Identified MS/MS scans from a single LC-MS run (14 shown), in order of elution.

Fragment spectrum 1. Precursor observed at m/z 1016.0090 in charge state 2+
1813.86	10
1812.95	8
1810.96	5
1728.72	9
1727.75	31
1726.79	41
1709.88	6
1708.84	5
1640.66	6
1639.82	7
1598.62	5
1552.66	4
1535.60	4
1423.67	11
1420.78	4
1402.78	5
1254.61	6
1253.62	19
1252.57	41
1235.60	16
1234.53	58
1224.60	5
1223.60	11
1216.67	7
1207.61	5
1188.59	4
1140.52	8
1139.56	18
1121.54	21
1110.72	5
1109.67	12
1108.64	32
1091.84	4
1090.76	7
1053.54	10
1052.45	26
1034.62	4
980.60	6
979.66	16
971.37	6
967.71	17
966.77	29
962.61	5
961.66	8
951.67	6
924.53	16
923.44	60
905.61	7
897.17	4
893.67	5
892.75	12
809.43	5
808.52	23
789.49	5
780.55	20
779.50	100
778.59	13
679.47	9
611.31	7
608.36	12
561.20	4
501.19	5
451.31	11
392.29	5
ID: [iTRAQ8plex]-SSEAEDESLPAC[Carbamidomethyl]K[iTRAQ8plex]
Confidence: confident
Alternatives: n/a
Calculated monoisotopic mass: 2030.0088 Da
Measured neutral mass: 2030.003 Da
Assigned peaks:
- y2, 611.31
- y4, 779.50
- y5, 892.75
- y6, 979.66
- y7, 1108.64
- y8, 1223.60
- y10, 1423.67
- y12, 1639.82
- b1, 392.29
- b3, 608.36
- b4, 679.47
- b5, 808.52
- b6, 923.44
- b7, 1052.45
- b8, 1139.56
- b9, 1252.57
- b11, 1420.78
- y6-H2O, 961.66
- y7-H2O, 1090.76
- b7-H2O, 1034.62
- b8-H2O, 1121.54
- b9-H2O, 1234.53
- b11-H2O, 1402.78
- y1 or a2, 451.31
- y4+i, 780.55
- b5+i, 809.43
- y5+i, 893.67
- b6+i, 924.53
- y6+i, 980.60
- b7+i, 1053.54
- y7-H2O+i, 1091.84
- y7+i, 1109.67
- b8+i, 1140.52
- b9-H2O+i, 1235.60
- b9+i, 1253.62
- y12+i, 1640.66

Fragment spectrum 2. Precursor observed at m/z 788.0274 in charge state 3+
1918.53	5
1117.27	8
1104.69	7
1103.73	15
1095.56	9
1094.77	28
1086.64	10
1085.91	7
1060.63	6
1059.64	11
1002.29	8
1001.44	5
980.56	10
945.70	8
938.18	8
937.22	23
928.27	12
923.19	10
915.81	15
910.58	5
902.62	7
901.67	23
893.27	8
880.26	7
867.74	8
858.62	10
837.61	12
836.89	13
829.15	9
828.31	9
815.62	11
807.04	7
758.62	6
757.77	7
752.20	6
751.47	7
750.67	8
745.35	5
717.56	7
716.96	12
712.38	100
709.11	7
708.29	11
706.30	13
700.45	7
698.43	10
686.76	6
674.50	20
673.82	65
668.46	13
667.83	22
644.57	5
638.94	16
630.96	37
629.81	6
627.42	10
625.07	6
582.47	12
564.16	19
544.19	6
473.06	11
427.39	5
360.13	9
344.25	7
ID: [Acetyl]-ADDEAEQERLSGGSC[Carbamidomethyl]AAELRR
Confidence: confident
Alternatives: n/a
Calculated monoisotopic mass: 2361.0615 Da
Measured neutral mass: 2361.060 Da
Assigned peaks:
- y5, 644.57
- y11^2, 582.47
- y12^2, 638.94
- y13^2, 716.96
- y15^3, 564.16
- y17^2, 945.70
- y17^3, 630.96
- y18^3, 673.82
- y19^3, 712.38
- y20^3, 750.67
- b3, 344.25
- b4, 473.06
- b5, 544.19
- b18, 1918.53
- b20^2, 1094.77
- y3-NH3, 427.39
- y5-NH3, 627.42
- y6-NH3, 698.43
- y12-H2O^2, 629.81
- b15-H2O^2, 815.62
- y15-NH3^2 or y15-H2O^2, 836.89

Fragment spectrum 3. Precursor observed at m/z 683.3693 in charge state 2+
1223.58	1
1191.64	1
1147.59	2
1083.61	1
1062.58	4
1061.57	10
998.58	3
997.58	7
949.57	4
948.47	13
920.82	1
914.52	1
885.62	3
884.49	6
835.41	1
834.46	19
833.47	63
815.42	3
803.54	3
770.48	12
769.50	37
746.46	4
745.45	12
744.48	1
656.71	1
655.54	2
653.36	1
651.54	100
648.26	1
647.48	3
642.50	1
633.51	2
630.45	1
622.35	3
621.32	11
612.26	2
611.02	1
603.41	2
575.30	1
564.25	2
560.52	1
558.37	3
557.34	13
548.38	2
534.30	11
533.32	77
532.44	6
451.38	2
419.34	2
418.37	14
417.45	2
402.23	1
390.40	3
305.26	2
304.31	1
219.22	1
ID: [iTRAQ8plex]-IDPDM[Oxidation]SVLR
Confidence: confident
Alternatives: n/a
Calculated monoisotopic mass: 1364.7277 Da
Measured neutral mass: 1364.724 Da
Assigned peaks:
- y5, 621.32
- y7, 833.47
- y8, 948.47
- b1, 418.37
- b2, 533.32
- b4, 745.45
- b8, 1191.64
- y7-H2O, 815.42
- b7-NH3, 1061.57
- a1, 390.40
- b1+i, 419.34
- b2+i, 534.30
- y5+i, 622.35
- b4+i, 746.46
- y7+i, 834.46
- y8+i, 949.57
- b7-NH3+i, 1062.58

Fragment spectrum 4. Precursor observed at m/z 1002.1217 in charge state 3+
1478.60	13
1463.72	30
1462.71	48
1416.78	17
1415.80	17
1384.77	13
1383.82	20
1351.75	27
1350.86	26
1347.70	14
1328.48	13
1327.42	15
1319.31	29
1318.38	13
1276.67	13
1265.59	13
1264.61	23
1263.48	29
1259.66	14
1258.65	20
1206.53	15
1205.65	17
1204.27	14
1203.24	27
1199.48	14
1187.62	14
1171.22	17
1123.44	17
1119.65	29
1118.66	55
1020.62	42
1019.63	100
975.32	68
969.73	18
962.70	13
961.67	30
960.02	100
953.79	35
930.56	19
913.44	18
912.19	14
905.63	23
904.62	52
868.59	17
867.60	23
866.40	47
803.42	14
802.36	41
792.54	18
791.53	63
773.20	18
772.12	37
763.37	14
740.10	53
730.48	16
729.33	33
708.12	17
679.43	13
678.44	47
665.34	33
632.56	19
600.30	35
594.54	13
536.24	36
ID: [iTRAQ8plex]-TASNIIDVSAADSQGM[Oxidation]EQHEYM[Oxidation]DR
Confidence: confident
Alternatives: n/a
Calculated monoisotopic mass: 3003.3493 Da
Measured neutral mass: 3003.343 Da
Assigned peaks:
- y4, 600.30
- y5, 729.33
- y6, 866.40
- y8, 1123.44
- y10, 1327.42
- y12^2, 772.12
- b4, 678.44
- b5, 791.53
- b6, 904.62
- b7, 1019.63
- b8, 1118.66
- b9, 1205.65
- b10, 1276.67
- b11, 1347.70
- b12, 1462.71
- b20^2, 1203.24
- b23^2, 1415.80
- b9-H2O, 1187.62
- a3, 536.24
- b4+i, 679.43
- y5+i, 730.48
- b5+i, 792.54
- b6+i, 905.63
- b7+i, 1020.62
- b8+i, 1119.65
- b9+i, 1206.53
- y10+i, 1328.48
- b12+i, 1463.72

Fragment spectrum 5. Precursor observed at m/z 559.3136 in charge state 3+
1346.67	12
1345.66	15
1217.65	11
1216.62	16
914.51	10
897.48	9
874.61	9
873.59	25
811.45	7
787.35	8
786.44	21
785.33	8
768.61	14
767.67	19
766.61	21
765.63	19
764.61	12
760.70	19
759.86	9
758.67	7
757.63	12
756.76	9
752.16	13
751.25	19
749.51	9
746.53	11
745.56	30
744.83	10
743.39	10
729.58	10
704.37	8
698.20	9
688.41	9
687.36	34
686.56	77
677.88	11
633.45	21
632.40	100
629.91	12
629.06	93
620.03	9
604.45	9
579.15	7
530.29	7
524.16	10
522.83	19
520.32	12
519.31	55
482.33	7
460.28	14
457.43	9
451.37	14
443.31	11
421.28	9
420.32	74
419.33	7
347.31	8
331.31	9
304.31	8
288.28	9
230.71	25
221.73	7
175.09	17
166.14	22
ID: [iTRAQ8plex]-DVLLQVEDERR
Confidence: confident
Alternatives: n/a
Calculated monoisotopic mass: 1674.9208 Da
Measured neutral mass: 1674.919 Da
Assigned peaks:
- y1, 175.09
- y2, 331.31
- y2^2, 166.14
- y3, 460.28
- y3^2, 230.71
- y4^2, 288.28
- y5, 704.37
- y8^2, 522.83
- y9^2, 579.15
- y10^2, 629.06
- b1, 420.32
- b2, 519.31
- b3, 632.40
- b4, 745.56
- b5, 873.59
- b8, 1216.62
- b9, 1345.66
- y3-NH3, 443.31
- y3-H2O^2, 221.73
- y7-H2O^2, 457.43
- y10-H2O^2, 620.03
- a3, 604.45
- b1+i, 421.28
- b2+i, 520.32
- b3+i, 633.45
- b4+i, 746.53
- b5+i, 874.61
- b8+i, 1217.65
- b9+i, 1346.67

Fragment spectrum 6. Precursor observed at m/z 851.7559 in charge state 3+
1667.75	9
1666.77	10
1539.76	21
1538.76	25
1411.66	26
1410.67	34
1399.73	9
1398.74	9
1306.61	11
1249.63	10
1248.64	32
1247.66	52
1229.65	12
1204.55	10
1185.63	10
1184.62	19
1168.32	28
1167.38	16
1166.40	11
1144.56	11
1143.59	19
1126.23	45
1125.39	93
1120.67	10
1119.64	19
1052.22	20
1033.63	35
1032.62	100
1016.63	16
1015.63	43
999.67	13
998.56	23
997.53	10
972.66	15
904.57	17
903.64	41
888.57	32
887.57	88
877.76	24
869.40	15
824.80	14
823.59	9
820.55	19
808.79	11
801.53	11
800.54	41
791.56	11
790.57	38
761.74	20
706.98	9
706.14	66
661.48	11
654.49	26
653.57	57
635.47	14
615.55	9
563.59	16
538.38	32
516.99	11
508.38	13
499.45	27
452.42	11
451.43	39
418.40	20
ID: [iTRAQ8plex]-INEELESQYQQSM[Oxidation]DSK[iTRAQ8plex]
Confidence: confident
Alternatives: n/a
Calculated monoisotopic mass: 2552.2526 Da
Measured neutral mass: 2552.246 Da
Assigned peaks:
- y1, 451.43
- y2, 538.38
- y3, 653.57
- y4, 800.54
- y5, 887.57
- y6, 1015.63
- y6^2, 508.38
- y7, 1143.59
- y8, 1306.61
- y10^2, 761.74
- b1, 418.40
- b3, 661.48
- b4, 790.57
- b5, 903.64
- b6, 1032.62
- b7, 1119.64
- b8, 1247.66
- b9, 1410.67
- b9^2, 706.14
- b10, 1538.76
- b12^2, 877.76
- b15^2, 1052.22
- y3-H2O, 635.47
- y6-H2O, 997.53
- y6-NH3, 998.56
- b8-H2O^2, 615.55
- y1+i, 452.42
- y3+i, 654.49
- b4+i, 791.56
- y4+i, 801.53
- y5+i, 888.57
- b5+i, 904.57
- y6-NH3+i, 999.67
- y6+i, 1016.63
- b6+i, 1033.63
- b7+i, 1120.67
- y7+i, 1144.56
- b8+i, 1248.64
- b9+i, 1411.66
- b10+i, 1539.76

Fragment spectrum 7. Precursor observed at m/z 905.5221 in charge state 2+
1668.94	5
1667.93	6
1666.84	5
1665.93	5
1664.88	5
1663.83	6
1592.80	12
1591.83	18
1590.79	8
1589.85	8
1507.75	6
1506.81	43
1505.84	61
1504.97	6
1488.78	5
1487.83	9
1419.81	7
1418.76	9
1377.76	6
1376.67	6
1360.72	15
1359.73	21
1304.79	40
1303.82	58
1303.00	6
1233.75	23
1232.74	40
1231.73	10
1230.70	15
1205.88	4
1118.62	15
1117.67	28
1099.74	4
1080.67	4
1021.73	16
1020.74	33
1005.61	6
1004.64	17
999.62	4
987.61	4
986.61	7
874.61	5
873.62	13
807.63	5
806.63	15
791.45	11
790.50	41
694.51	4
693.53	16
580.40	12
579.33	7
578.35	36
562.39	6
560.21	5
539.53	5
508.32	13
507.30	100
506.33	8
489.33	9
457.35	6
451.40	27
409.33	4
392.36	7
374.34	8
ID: [iTRAQ8plex]-SDAPDTLLLEK[iTRAQ8plex]
Confidence: confident
Alternatives: n/a
Calculated monoisotopic mass: 1809.0345 Da
Measured neutral mass: 1809.030 Da
Assigned peaks:
- y1, 451.40
- y2, 580.40
- y3, 693.53
- y4, 806.63
- y6, 1020.74
- y8, 1232.74
- y9, 1303.82
- y10, 1418.76
- b1, 392.36
- b2, 507.30
- b3, 578.35
- b5, 790.50
- b7, 1004.64
- b8, 1117.67
- b9, 1230.70
- b10, 1359.73
- y2-H2O, 562.39
- b2-H2O, 489.33
- b6-H2O, 873.62
- b7-H2O, 986.61
- b8-H2O, 1099.74
- b2+i, 508.32
- b3+i, 579.33
- y3+i, 694.51
- b5+i, 791.45
- y4+i, 807.63
- b6-H2O+i, 874.61
- b7-H2O+i, 987.61
- b7+i, 1005.61
- y6+i, 1021.73
- b8+i, 1118.62
- b9+i, 1231.73
- y8+i, 1233.75
- y9+i, 1304.79
- b10+i, 1360.72
- y10+i, 1419.81

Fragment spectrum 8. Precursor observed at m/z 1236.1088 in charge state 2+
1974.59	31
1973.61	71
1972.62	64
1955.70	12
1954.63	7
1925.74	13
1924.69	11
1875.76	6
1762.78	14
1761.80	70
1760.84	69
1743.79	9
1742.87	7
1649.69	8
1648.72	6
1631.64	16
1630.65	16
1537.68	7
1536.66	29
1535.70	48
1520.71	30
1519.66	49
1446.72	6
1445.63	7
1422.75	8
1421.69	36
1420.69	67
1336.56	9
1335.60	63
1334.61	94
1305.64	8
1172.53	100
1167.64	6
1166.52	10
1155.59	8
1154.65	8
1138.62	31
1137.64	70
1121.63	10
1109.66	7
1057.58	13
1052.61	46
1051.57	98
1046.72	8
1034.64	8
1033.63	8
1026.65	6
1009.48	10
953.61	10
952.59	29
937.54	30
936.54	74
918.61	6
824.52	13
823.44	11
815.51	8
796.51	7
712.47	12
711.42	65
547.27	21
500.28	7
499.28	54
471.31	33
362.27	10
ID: [iTRAQ8plex]-GHPDLQGQPADDIFESIGDR
Confidence: confident
Alternatives: n/a
Calculated monoisotopic mass: 2470.2031 Da
Measured neutral mass: 2470.203 Da
Assigned peaks:
- y5, 547.27
- y7, 823.44
- y8, 936.54
- y9, 1051.57
- y10, 1166.52
- y12, 1334.61
- y14, 1519.66
- y16, 1760.84
- y17, 1875.76
- b1, 362.27
- b2, 499.28
- b4, 711.42
- b6, 952.59
- b7, 1009.48
- b8, 1137.64
- b10, 1305.64
- b11, 1420.69
- b12, 1535.70
- b13, 1648.72
- y9-H2O, 1033.63
- y13-NH3, 1445.63
- y15-NH3, 1630.65
- y15-H2O^2, 815.51
- y16-H2O, 1742.87
- y16-NH3, 1743.79
- y19-H2O^2, 1046.72
- a2, 471.31
- a5, 796.51
- a8, 1109.66
- b5 or y15^2, 824.52
- b2+i, 500.28
- b4+i, 712.47
- y8+i, 937.54
- b6+i, 953.61
- y9+i, 1052.61
- b8+i, 1138.62
- y10+i, 1167.64
- y12+i, 1335.60
- b11+i, 1421.69
- y13-NH3+i, 1446.72
- y14+i, 1520.71
- b12+i, 1536.66
- y15-NH3+i, 1631.64
- b13+i, 1649.69
- y16+i, 1761.80

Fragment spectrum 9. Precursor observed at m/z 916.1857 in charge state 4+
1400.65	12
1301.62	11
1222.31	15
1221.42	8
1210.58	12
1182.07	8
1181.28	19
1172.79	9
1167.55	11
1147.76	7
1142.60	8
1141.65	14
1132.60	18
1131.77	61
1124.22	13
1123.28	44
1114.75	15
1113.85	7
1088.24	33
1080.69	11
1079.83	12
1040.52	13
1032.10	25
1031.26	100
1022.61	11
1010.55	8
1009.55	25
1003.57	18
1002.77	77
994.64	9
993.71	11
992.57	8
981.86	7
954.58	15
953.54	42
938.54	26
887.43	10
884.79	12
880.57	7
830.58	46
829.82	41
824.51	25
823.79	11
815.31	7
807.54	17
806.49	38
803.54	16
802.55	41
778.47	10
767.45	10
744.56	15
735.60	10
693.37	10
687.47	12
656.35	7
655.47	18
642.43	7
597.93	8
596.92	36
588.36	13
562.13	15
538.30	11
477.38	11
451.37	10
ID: [iTRAQ8plex]-GSDELFSTC[Carbamidomethyl]VSNGPFIM[Oxidation]SSSASAANGNDSK[iTRAQ8plex]
Confidence: confident
Alternatives: n/a
Calculated monoisotopic mass: 3660.7133 Da
Measured neutral mass: 3660.714 Da
Assigned peaks:
- y1, 451.37
- y2, 538.30
- y4, 767.45
- y5, 824.51
- y6, 938.54
- y7, 1009.55
- y9, 1167.55
- y15^2, 880.57
- y17^2, 1002.77
- y18^2, 1031.26
- y19^2, 1088.24
- y20^2, 1131.77
- y21^2, 1181.28
- b4, 693.37
- b5, 806.49
- b6, 953.54
- b7, 1040.52
- b8, 1141.65
- b9, 1301.62
- b10, 1400.65
- y7-NH3, 992.57
- y17-H2O^2, 993.71
- a5, 778.47
- b5+i, 807.54
- b6+i, 954.58
- y7+i, 1010.55
- b8+i, 1142.60

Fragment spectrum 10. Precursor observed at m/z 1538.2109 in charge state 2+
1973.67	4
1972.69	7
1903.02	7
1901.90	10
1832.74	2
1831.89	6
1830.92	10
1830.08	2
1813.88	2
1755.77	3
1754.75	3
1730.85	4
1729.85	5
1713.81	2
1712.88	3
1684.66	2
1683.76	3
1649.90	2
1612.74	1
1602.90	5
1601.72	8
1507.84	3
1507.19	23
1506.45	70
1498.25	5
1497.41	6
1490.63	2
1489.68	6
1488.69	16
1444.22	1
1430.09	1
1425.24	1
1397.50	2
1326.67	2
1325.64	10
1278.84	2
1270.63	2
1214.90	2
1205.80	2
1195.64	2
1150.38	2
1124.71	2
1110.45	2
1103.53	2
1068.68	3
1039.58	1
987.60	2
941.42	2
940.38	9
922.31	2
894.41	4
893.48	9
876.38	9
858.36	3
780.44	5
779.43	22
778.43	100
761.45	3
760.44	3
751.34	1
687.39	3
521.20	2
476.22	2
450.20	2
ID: [Acetyl]-M[Oxidation]NSEEQYYAATQLYK[iTRAQ8plex]DPC[Carbamidomethyl]AFQR
Confidence: confident
Alternatives: n/a
Calculated monoisotopic mass: 3074.4057 Da
Measured neutral mass: 3074.407 Da
Assigned peaks:
- y3, 450.20
- y4, 521.20
- y6, 778.43
- y7, 893.48
- y8, 1325.64
- y9, 1488.69
- y10, 1601.72
- y11, 1729.85
- y12, 1830.92
- y13, 1901.90
- y15^2, 1068.68
- b7, 940.38
- y6-NH3, 761.45
- y7-NH3, 876.38
- y11-NH3, 1712.88
- b7-H2O, 922.31
- y6+i, 779.43
- y7+i, 894.41
- b7+i, 941.42
- y8+i, 1326.67
- y9+i, 1489.68
- y10+i, 1602.90
- y11-NH3+i, 1713.81
- y11+i, 1730.85
- y12+i, 1831.89
- y13+i, 1903.02

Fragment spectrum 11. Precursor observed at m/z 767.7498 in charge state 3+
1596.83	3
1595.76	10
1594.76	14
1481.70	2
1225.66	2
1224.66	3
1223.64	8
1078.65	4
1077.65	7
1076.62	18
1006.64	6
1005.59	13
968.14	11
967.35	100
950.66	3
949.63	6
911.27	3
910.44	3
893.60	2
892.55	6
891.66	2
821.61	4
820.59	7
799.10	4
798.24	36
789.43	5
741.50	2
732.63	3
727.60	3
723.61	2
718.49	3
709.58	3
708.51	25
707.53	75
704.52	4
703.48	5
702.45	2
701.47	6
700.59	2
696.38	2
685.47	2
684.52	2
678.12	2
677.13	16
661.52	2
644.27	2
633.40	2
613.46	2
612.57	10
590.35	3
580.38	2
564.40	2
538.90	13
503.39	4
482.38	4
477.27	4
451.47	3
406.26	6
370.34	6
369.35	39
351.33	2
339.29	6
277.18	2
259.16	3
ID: [iTRAQ8plex]-DGSSIQIAFEEIPQLPPR
Confidence: confident
Alternatives: n/a
Calculated monoisotopic mass: 2300.2319 Da
Measured neutral mass: 2300.228 Da
Assigned peaks:
- y3, 369.35
- y4, 482.38
- y6, 707.53
- y7, 820.59
- y8, 949.63
- b2, 477.27
- b3, 564.40
- b6, 892.55
- b7, 1005.59
- b8, 1076.62
- b8^2, 538.90
- b9, 1223.64
- b9^2, 612.57
- b10^2, 677.13
- b11, 1481.70
- b12, 1594.76
- b12^2, 798.24
- b15^2, 967.35
- y3-H2O, 351.33
- b11-H2O^2, 732.63
- y3+i, 370.34
- y6+i, 708.51
- y7+i, 821.61
- b6+i, 893.60
- y8+i, 950.66
- b8+i, 1077.65
- b9+i, 1224.66
- b12+i, 1595.76

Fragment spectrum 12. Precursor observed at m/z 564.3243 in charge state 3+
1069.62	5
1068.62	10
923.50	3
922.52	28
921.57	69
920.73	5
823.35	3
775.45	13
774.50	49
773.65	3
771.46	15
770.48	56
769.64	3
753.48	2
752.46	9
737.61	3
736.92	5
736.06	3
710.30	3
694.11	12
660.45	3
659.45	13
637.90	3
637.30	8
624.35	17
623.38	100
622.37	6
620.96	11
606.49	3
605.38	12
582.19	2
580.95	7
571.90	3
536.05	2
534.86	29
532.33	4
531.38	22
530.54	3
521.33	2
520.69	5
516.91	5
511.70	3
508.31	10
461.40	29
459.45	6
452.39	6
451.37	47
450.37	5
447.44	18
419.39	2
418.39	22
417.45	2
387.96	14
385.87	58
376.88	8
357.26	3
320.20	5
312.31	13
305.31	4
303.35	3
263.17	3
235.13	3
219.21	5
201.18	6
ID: [iTRAQ8plex]-LLQDMDINRLR
Confidence: probable
Alternatives: n/a
Calculated monoisotopic mass: 1689.9503 Da
Measured neutral mass: 1689.951 Da
Assigned peaks:
- y7^2, 459.45
- y8^2, 516.91
- y9^2, 580.95
- y10^2, 637.30
- b1, 418.39
- b2, 531.38
- b3, 659.45
- b4, 774.50
- b4^2 or y9^3, 387.96
- b1+i, 419.39
- b2+i, 532.33
- b3+i, 660.45
- b4+i, 775.45

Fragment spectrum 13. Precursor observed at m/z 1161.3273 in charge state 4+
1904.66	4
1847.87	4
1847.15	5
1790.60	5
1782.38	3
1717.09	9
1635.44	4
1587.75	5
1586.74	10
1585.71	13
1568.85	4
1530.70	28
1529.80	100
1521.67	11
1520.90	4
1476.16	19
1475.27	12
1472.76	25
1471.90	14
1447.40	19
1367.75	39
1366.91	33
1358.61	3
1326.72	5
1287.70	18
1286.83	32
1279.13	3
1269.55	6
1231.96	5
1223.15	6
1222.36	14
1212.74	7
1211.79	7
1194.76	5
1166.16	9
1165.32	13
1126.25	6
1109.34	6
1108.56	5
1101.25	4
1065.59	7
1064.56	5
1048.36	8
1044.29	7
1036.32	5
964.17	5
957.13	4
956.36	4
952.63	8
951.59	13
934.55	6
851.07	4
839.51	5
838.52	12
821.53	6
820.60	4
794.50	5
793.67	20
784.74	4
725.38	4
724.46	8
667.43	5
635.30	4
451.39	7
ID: [iTRAQ8plex]-STYC[Carbamidomethyl]LLNGLTDRDLC[Carbamidomethyl]ELNEC[Carbamidomethyl]PLDPGGYFIINGSEK[iTRAQ8plex]
Confidence: confident
Alternatives: n/a
Calculated monoisotopic mass: 4641.2651 Da
Measured neutral mass: 4641.280 Da
Assigned peaks:
- y1, 451.39
- y3, 667.43
- y4, 724.46
- y5, 838.52
- y6, 951.59
- y7, 1064.56
- y8, 1211.79
- y12, 1585.71
- y12^2, 793.67
- y13^2, 851.07
- y21^2, 1358.61
- y23^2, 1472.76
- b9, 1326.72
- b14^2, 964.17
- b15^2, 1044.29
- b16^2, 1108.56
- b17^2, 1165.32
- b18^2, 1222.36
- b19^2, 1286.83
- b20^2, 1366.91
- y5-H2O, 820.60
- y5-NH3, 821.53
- y6-NH3, 934.55
- y8-NH3, 1194.76
- b22^2 or y11-NH3, 1471.90
- y4+i, 725.38
- y5+i, 839.51
- y6+i, 952.63
- y12+i, 1586.74

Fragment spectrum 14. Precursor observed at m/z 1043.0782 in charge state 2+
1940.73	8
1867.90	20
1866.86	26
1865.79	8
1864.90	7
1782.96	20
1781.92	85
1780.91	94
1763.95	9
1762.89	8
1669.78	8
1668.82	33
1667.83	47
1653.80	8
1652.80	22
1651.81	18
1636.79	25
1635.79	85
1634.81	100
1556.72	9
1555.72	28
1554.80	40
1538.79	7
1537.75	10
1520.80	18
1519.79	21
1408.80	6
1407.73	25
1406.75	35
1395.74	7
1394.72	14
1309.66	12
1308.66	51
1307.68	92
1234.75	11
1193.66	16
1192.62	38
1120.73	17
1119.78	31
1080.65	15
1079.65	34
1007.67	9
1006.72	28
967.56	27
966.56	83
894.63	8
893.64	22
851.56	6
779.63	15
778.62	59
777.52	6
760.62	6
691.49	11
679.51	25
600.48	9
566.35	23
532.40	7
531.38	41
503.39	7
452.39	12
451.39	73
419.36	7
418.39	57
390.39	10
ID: [iTRAQ8plex]-LIC[Carbamidomethyl]C[Carbamidomethyl]DILDVLDK[iTRAQ8plex]
Confidence: confident
Alternatives: n/a
Calculated monoisotopic mass: 2084.1471 Da
Measured neutral mass: 2084.142 Da
Assigned peaks:
- y1, 451.39
- y2, 566.35
- y3, 679.51
- y4, 778.62
- y5, 893.64
- y6, 1006.72
- y7, 1119.78
- y8, 1234.75
- y9, 1394.72
- y10, 1554.80
- y11, 1667.83
- b1, 418.39
- b2, 531.38
- b3, 691.49
- b4, 851.56
- b5, 966.56
- b6, 1079.65
- b7, 1192.62
- b8, 1307.68
- b9, 1406.75
- b10, 1519.79
- b11, 1634.81
- y4-H2O, 760.62
- y10-NH3, 1537.75
- a1, 390.39
- a2, 503.39
- b1+i, 419.36
- y1+i, 452.39
- b2+i, 532.40
- y4+i, 779.63
- y5+i, 894.63
- b5+i, 967.56
- y6+i, 1007.67
- b6+i, 1080.65
- y7+i, 1120.73
- b7+i, 1193.66
- b8+i, 1308.66
- y9+i, 1395.74
- b9+i, 1407.73
- b10+i, 1520.80
- y10-NH3+i, 1538.79
- y10+i, 1555.72
- b11+i, 1635.79
- y11+i, 1668.82

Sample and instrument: Taxon: Rattus rattus. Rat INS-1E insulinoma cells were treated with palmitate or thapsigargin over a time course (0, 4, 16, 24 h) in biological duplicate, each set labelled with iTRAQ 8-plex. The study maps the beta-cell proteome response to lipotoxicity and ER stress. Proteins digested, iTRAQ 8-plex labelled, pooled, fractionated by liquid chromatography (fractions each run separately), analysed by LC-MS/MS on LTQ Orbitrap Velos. Experimental condition: material: INS-1E insulinoma cells; strain: INS-1E. Proteolytic enzyme: trypsin. Which instrument and fragmentation? LTQ Orbitrap Velos and CID. The fragment scans are low resolution (about ±0.5 m/z).